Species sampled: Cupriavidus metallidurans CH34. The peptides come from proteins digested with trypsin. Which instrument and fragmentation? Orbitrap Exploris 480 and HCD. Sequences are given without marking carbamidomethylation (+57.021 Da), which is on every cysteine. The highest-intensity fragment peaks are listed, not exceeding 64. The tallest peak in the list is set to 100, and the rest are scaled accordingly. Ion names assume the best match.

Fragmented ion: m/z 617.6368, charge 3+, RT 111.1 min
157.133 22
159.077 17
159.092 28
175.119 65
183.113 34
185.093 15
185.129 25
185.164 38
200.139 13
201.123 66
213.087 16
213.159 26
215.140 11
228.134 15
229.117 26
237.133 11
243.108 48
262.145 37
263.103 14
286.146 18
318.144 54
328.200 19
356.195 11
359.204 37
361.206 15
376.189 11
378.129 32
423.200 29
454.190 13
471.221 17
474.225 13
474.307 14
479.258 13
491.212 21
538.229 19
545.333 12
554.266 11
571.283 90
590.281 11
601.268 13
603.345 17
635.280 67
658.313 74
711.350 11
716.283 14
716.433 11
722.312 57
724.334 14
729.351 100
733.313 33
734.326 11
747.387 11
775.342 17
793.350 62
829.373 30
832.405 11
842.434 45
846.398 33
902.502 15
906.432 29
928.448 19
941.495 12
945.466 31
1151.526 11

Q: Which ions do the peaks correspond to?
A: 175.119 is y(1) +R, 423.200 is y(3) +TM[Oxidation], 538.229 is y(4) +D, 635.280 is y(5) +P, 318.144 is y(5)++, 722.312 is y(6) +S, 793.350 is y(7) +A, 906.432 is y(8) +I, 243.108 is b(3) +AGN, 356.195 is b(4) +L, 471.221 is b(5) +D, 733.313 is b(7) +FD, 846.398 is b(8) +I, 945.466 is b(9) +V, 359.204 is y(3)-CH4SO, 571.283 is y(5)-CH4SO, 286.146 is y(5)-CH4SO++, 658.313 is y(6)-CH4SO, 729.351 is y(7)-CH4SO, 775.342 is y(7)-H2O, 842.434 is y(8)-CH4SO, 454.190 is b(5)-NH3, 716.283 is b(7)-NH3, 829.373 is b(8)-NH3, 928.448 is b(9)-NH3, 328.200 is a(4), 376.189 is internal-LDF, 378.129 is internal-DFD, 491.212 is internal-LDFD

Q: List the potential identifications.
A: AGNLDFDIVIASPDTM[Oxidation]R, 99%

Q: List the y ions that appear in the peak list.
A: y1, y3, y4, y5, y6, y7 and y8.

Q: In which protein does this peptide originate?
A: Large ribosomal subunit protein uL1 (rplA, Q1LI17), residues 106 to 122.